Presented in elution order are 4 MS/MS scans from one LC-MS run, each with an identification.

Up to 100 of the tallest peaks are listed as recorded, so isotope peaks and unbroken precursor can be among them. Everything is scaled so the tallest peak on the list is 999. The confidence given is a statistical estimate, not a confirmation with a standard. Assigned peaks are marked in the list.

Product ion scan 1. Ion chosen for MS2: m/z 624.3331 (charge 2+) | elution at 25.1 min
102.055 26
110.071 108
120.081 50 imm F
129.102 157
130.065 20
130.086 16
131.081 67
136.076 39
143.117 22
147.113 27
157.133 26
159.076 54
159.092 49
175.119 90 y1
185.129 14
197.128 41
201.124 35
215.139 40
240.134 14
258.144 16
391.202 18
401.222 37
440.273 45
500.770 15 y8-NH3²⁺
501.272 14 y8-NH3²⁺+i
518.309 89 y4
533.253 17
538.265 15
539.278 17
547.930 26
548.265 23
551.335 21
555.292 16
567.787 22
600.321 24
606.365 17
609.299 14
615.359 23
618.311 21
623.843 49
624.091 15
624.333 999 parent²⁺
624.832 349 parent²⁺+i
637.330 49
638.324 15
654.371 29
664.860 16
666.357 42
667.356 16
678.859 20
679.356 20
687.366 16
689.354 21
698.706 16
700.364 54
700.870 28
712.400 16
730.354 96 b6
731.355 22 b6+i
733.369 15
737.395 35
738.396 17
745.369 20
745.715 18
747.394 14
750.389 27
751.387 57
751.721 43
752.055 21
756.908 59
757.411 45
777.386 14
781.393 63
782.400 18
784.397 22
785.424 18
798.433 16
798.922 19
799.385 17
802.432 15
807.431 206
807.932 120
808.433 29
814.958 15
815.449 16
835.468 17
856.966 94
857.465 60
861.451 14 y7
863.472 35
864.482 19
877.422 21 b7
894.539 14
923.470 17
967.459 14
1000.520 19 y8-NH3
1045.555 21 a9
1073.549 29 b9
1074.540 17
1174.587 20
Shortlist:
1. MVRDLDFPVR - fairly confident, 90%
Observed mass: 1246.652 Da

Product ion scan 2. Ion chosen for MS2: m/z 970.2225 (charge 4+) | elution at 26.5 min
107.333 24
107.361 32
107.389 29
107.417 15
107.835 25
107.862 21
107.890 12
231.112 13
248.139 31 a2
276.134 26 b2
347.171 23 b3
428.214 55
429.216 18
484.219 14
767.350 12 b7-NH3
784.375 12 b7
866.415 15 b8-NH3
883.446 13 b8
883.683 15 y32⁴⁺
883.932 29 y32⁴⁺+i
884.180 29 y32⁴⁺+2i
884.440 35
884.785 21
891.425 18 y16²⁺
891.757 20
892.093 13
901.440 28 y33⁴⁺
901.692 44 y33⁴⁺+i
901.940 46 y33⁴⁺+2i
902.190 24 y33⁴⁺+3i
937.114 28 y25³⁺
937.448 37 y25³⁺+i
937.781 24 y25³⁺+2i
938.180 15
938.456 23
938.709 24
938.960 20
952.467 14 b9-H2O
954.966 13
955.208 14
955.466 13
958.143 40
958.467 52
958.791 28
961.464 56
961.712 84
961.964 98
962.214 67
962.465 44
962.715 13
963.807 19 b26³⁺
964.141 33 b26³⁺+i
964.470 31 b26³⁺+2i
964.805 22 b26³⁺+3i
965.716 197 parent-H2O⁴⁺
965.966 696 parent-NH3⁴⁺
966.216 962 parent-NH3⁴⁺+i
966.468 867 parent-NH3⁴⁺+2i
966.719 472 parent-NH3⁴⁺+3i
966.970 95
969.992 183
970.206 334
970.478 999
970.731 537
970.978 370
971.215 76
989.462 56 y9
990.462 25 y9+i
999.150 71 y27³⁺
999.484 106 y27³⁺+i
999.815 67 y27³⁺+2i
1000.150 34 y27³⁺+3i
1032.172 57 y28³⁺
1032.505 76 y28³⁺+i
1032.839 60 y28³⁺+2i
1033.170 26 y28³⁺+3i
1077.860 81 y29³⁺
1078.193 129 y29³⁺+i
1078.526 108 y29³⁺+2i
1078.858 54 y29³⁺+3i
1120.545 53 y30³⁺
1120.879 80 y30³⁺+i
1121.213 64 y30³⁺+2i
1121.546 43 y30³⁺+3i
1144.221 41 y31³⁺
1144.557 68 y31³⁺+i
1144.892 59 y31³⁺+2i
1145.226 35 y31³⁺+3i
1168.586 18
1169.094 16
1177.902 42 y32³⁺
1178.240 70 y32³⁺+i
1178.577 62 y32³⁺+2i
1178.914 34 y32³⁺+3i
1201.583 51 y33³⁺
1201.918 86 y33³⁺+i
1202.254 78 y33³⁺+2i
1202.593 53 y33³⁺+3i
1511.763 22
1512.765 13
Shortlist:
1. QFATAQHVSVHGYNGRETLTSRVYADWGSMPANAR - fairly confident, 90%
Observed mass: 3876.861 Da

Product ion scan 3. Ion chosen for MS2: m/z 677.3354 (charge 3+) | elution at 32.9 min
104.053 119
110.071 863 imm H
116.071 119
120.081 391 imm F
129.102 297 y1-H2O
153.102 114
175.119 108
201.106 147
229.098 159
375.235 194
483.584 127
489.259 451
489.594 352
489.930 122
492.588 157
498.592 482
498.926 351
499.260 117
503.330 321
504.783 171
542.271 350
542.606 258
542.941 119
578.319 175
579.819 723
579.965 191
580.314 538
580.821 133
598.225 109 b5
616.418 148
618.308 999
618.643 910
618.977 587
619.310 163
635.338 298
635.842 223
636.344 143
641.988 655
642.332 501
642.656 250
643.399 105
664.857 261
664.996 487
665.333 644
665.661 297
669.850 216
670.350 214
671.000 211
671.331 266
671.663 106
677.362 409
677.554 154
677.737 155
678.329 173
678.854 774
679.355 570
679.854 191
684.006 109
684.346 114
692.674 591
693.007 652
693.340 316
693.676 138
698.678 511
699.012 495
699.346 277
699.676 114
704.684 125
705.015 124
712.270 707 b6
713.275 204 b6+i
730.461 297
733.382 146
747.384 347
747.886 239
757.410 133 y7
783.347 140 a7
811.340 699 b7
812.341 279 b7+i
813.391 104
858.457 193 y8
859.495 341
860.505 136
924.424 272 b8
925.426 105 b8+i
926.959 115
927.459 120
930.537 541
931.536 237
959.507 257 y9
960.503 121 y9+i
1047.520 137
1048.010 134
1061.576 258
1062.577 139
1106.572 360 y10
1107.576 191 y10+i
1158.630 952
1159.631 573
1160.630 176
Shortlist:
1. HLDCENVIFTTDPVEAVK - confident, 99%
Observed mass: 2028.984 Da
Likely also present: RVERGEAPLFNSHMLDASTLPMAENLKLSR [z=5] - y1 175.119, y3 375.235, y4 503.330, y5 616.418, y6 730.461, y7 859.495, y8 930.537, y9 1061.576, y10 1158.630

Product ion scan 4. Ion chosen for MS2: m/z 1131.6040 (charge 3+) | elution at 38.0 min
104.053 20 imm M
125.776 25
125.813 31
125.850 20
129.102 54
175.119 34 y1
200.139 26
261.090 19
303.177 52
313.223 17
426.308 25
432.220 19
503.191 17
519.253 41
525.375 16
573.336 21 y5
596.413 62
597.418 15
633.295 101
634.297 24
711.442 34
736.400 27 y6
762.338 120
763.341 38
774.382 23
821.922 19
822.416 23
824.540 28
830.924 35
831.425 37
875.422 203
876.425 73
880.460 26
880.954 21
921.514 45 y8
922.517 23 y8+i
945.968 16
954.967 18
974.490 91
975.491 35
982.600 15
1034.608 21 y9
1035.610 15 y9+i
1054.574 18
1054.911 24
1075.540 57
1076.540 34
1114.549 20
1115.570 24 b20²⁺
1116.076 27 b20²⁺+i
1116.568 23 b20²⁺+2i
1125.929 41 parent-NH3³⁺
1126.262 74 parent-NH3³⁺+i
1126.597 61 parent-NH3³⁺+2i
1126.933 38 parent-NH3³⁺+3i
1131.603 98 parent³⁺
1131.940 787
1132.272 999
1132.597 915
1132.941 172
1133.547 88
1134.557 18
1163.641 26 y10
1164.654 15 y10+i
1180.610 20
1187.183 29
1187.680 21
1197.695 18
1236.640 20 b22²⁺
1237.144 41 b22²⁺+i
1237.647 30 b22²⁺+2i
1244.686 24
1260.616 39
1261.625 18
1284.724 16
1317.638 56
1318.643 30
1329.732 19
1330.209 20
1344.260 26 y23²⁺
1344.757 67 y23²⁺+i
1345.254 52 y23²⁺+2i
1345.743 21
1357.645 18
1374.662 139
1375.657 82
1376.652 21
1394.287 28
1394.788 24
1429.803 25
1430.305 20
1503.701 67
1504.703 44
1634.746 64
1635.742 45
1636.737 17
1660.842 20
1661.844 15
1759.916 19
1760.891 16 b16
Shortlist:
1. MTSSEAVSIDLNRPMKEVLKELGKYPVTTR - fairly confident, 90%
Observed mass: 3391.790 Da

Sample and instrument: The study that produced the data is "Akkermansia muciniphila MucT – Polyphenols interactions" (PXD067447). The sample is from Akkermansia muciniphila ATCC BAA-835. Experimental condition: strain: MucT (ATCC BAA-835); material: cells; medium: basal medium; treatment: vehicle control; time: 21 h. The peptides come from proteins digested with trypsin. Fragment spectra were generated by HCD and measured on Orbitrap Exploris 480.